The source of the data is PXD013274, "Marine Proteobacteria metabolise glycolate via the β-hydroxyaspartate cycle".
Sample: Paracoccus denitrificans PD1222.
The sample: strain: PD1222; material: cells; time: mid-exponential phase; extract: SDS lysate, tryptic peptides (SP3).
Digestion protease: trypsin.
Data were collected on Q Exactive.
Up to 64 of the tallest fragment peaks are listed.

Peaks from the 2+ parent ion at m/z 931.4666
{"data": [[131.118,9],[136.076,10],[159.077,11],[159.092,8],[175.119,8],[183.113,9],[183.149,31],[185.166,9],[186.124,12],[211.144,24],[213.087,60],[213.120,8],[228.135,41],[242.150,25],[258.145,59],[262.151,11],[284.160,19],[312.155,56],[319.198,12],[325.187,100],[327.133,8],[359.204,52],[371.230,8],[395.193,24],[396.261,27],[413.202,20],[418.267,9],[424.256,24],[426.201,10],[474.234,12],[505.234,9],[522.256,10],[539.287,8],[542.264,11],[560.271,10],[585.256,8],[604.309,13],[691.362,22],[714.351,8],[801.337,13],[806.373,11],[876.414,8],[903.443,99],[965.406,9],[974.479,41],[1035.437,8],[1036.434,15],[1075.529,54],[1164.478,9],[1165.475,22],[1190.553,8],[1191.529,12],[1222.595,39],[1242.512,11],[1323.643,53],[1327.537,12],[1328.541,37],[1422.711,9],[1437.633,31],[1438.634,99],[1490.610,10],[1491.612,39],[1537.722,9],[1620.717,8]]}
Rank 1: LNPDVTFTAPDGSEVTAK (near certain)
Mods: none
Molecular formula: C81H128N20O30
Monoisotopic mass: 1860.9105 Da
Precursor mass error: +4.4 ppm
Intensity explained: 41%
Bond coverage: 11 of 17
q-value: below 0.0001
Precursor neutral mass: 1860.919 Da
Matched peaks:
325.187 → b3
903.443 → y9
312.155 → int. PDV
1075.529 → y11
1323.643 → y13
228.135 → b2
974.479 → y10
1222.595 → y12
691.362 → y7
413.202 → int. PDVT
319.198 → y3
560.271 → int. PDVTF
426.201 → int. NPDV
522.256 → b5-NH3
1422.711 → y14
418.267 → y4
585.256 → int. PDGSEV
539.287 → b5
327.133 → int. NPD